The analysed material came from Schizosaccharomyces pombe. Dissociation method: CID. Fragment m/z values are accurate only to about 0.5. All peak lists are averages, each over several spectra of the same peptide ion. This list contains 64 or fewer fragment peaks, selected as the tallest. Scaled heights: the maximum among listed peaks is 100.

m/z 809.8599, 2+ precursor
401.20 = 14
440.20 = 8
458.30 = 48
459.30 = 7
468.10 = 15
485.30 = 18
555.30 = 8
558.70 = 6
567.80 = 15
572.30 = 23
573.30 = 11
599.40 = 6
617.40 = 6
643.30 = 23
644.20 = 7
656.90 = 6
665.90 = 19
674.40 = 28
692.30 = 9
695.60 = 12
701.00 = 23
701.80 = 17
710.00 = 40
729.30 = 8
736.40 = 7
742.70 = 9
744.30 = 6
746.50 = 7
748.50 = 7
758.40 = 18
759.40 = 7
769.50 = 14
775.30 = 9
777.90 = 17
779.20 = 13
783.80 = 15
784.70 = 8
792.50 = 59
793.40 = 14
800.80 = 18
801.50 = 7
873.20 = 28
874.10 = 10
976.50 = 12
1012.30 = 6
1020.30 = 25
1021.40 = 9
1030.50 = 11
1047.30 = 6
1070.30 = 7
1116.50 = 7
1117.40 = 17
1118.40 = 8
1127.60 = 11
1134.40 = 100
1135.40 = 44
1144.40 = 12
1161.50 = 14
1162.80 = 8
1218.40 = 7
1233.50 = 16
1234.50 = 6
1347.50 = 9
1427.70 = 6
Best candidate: SLANVNM[Oxidation]DDANGPER
Est. probability: 0.99
Other possibilities: n/a
Calculated monoisotopic mass: 1617.7053 Da | Organism: Schizosaccharomyces pombe | Order not shown by the fragments: S1-L2, P13-R15
Fragment assignments: 401.20 = y3, 440.20 = y4-H2O, 458.30 = y4, 459.30 = y4 isotope, 485.30 = b5, 555.30 = y5-NH3, 558.70 = y10-H2O^2+, 567.80 = y10^2+, 572.30 = y5, 573.30 = y5 isotope, 599.40 = b6, 617.40 = y11^2+, 643.30 = y6, 644.20 = y6 isotope, 674.40 = y12^2+, 710.00 = y13^2+, 729.30 = b7-NH3, 746.50 = b7, 758.40 = y7, 759.40 = y7 isotope, 800.80 = parent-H2O^2+, 976.50 = b9, 1020.30 = y9, 1021.40 = y9 isotope, 1030.50 = b10-NH3, 1047.30 = b10, 1116.50 = y10-H2O, 1117.40 = y10-NH3, 1118.40 = y10-NH3 isotope, 1134.40 = y10, 1135.40 = y10 isotope, 1144.40 = b11-NH3, 1161.50 = b11, 1218.40 = b12, 1233.50 = y11, 1234.50 = y11 isotope, 1347.50 = y12, 1427.70 = b14-NH3